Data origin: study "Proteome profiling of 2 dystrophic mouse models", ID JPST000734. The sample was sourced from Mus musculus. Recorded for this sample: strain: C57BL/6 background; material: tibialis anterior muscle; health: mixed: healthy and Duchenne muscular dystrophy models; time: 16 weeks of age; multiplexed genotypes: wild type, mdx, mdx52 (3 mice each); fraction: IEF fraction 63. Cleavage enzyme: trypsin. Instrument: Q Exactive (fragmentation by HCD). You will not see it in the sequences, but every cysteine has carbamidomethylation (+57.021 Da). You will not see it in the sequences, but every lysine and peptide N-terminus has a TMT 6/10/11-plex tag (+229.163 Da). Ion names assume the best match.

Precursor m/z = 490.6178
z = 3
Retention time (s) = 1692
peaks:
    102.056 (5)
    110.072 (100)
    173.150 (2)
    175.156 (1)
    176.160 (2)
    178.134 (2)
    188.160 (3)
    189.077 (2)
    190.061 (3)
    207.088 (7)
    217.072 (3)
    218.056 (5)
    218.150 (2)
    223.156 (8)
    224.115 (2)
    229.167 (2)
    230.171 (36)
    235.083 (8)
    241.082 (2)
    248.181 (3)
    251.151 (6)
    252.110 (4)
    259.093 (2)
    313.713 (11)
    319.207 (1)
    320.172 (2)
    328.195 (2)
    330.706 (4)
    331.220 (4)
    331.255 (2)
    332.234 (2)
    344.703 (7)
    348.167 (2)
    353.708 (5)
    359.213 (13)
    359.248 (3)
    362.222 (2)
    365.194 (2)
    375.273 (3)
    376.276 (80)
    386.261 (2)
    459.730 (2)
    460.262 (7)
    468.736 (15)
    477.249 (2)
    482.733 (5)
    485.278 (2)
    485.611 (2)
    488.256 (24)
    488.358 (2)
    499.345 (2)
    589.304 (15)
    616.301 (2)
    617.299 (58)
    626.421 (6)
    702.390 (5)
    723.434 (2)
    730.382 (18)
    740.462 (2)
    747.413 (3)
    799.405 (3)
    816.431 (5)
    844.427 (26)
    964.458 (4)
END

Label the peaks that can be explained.
imm E (102.056) | imm H (110.072) | internal-HL-CO (223.156) | internal-NH-CO (224.115) | tag ion (230.171) | internal-EE-H2O (241.082) | internal-HL (251.151) | internal-NH (252.110) | internal-EE (259.093) | y3^2+ (313.713) | a1 (331.220) | b1 (359.213) | y1-NH3 (359.248) | y4-NH3^2+ (362.222) | internal-INH (365.194) | y1 (376.276) | a2 (460.262) | b6-NH3^2+ (482.733) | b2 (488.256) | a3 (589.304) | b3 (617.299) | y3 (626.421) | a4 (702.390) | y4-NH3 (723.434) | b4 (730.382) | y4 (740.462) | a5 (816.431) | b5 (844.427) | b6-NH3 (964.458)

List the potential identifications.
EEEINHLK (98%)

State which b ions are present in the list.
b1, b2, b3, b4 and b5.

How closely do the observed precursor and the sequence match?
Against the calculated m/z of 490.6170, the error is +1.7 ppm.